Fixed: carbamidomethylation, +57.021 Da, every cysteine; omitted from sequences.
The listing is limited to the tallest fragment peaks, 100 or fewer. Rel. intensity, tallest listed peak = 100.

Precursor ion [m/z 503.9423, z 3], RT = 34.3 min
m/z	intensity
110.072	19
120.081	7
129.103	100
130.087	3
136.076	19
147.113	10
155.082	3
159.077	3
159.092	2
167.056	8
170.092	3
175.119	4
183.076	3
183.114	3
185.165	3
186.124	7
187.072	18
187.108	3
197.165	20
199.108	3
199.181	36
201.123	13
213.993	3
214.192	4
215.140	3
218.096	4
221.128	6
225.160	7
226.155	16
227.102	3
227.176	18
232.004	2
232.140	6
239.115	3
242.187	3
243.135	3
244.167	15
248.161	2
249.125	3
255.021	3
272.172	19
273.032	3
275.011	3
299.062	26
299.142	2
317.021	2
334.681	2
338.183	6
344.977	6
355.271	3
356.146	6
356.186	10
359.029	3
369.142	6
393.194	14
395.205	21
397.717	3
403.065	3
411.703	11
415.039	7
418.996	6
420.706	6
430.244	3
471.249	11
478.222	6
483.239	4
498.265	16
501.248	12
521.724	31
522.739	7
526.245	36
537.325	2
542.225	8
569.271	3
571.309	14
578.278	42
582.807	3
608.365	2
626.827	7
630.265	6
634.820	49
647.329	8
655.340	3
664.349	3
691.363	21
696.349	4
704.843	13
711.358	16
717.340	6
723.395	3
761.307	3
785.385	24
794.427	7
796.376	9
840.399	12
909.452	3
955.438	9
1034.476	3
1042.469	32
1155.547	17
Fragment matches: y(1) 175.119, y(2) 232.140, y(3) 395.205, y(4) 526.245, y(6) 711.358, y(6)++ 356.186, y(7) 840.399, y(7)++ 420.706, y(8) 955.438, y(8)++ 478.222, y(9) 1042.469, y(10) 1155.547, y(10)++ 578.278, y(11)++ 634.820, y(12)++ 691.363, b(2) 242.187, b(3) 355.271, y(7)-H2O++ 411.703, y(10)-H2O++ 569.271, b(2)-NH3 225.160, a(2) 214.192, p-NH3+++ 498.265, imm. Y 136.076
Suggested sequence: KIILSDEGKMYGR
Assignment confidence: 99%
Next best: nothing close
Modified residues: none
Chemical formula: C66H112N18O20S
Calculated monoisotopic mass: 1508.8021 Da
Explained intensity: 35%
Residues whose order the peaks leave open: G8-K9

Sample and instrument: The sample analysed here came from Homo sapiens. The digestion used trypsin. Fragment ions were generated by HCD.